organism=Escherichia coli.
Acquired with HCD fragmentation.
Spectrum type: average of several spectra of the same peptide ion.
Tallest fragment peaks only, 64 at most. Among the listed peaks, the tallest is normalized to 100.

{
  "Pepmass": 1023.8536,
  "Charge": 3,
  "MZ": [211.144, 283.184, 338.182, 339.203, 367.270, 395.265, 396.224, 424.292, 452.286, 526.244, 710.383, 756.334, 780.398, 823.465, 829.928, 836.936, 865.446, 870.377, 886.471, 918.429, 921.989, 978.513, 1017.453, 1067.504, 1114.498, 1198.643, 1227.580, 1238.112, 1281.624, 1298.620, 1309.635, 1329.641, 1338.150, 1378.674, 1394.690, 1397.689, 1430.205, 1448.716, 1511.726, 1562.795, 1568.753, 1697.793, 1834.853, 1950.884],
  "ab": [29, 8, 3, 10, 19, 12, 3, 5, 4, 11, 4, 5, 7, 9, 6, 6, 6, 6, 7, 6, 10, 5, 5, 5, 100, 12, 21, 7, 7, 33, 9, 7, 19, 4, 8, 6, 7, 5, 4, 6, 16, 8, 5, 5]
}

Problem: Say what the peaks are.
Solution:
338.18,y2 +YR
526.24,y4 +GM
756.33,y6 +TE
870.38,y7 +N
1017.45,y8 +F
1114.50,y9 +P
1227.58,y10 +L
1298.62,y11 +A
1397.69,y12 +V
1511.73,y13 +N
1568.75,y14 +G
1697.79,y15 +E
1834.85,y16 +H
1067.50,y19^2 +AID
1309.64,y25^2
1338.15,y26^2 +G
1394.69,y27^2 +L
1430.21,y28^2 +A
211.14,b2 +LP
395.27,b4 +AL
452.29,b5 +G
710.38,b9
823.47,b10 +L
836.94,b18^2
886.47,b19^2 +V
921.99,b20^2 +A
1329.64,y26-NH3^2
367.27,a4
424.29,a5
339.20,internal-PALG
396.22,internal-PALGG

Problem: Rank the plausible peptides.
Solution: LPALGGSGGLIAIDHEGNVALPFNTEGMYR (confidence 99%)

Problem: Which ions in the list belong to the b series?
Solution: b2, b4, b5, b9, b10, b18, b19 and b20.

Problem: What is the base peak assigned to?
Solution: At m/z 1114.498: y9, corresponding to the last 9 residues (PFNTEGMYR), charge 1+.